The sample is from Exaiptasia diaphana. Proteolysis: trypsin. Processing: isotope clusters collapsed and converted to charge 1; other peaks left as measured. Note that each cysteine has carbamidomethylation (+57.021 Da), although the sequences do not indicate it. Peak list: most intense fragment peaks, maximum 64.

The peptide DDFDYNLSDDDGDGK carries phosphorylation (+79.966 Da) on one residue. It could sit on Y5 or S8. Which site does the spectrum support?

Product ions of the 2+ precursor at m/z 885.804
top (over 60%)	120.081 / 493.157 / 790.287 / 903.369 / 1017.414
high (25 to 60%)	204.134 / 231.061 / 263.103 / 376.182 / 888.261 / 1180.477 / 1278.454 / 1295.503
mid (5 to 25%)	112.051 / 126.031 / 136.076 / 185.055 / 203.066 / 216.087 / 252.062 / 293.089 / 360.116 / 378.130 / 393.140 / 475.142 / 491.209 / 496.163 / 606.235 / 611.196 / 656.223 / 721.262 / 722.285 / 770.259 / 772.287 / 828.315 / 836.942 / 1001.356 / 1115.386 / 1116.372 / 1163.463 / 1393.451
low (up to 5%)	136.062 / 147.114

Take b5 at 656.223, y8 at 888.261 and y10 at 1115.386: this evidence fits S8 and not Y5. The site is S8, and the peptide is written DDFDYNLS[Phospho]DDDGDGK.

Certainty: 0.99
Interpreted peaks:
m/z 120.081: imm. F
m/z 136.076: imm. Y
m/z 147.114: y1
m/z 203.066: a2
m/z 204.134: y2
m/z 231.061: b2
m/z 263.103: internal-DF
m/z 360.116: b3-18
m/z 376.182: y4
m/z 378.130: b3
m/z 393.140: internal-DYN
m/z 475.142: b4-18
m/z 491.209: y5
m/z 493.157: b4
m/z 606.235: y6
m/z 656.223: b5
m/z 721.262: y7
m/z 770.259: b6
m/z 790.287: y8-98
m/z 888.261: y8
m/z 903.369: y9-98
m/z 1001.356: y9
m/z 1017.414: y10-98
m/z 1115.386: y10
m/z 1180.477: y11-98
m/z 1278.454: y11
m/z 1295.503: y12-98